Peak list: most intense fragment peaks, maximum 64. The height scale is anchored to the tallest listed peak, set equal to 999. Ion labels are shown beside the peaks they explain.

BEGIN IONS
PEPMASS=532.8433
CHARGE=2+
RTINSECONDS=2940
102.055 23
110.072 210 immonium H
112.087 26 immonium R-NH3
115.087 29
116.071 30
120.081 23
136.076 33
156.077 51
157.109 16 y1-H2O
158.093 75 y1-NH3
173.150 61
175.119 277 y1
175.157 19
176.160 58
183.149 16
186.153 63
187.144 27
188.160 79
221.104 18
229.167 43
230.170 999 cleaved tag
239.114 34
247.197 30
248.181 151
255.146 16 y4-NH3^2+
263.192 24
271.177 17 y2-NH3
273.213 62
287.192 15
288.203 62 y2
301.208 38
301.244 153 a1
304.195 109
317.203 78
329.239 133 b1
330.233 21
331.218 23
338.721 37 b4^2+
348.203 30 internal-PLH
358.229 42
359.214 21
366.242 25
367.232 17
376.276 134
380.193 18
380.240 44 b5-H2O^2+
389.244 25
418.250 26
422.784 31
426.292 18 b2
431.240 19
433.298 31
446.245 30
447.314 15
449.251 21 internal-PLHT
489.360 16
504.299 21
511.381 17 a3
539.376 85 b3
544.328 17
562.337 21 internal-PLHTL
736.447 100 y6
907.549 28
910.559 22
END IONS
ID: [+229.1629]-VPLHTLR - almost certain, 98%
Precursor mass error: +1.4 ppm | Explained intensity: 58% | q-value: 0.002 | Measured neutral mass: 1063.672 Da

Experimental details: Digestion protease: trypsin. Precursors were fragmented using HCD; instrument: Q Exactive HF.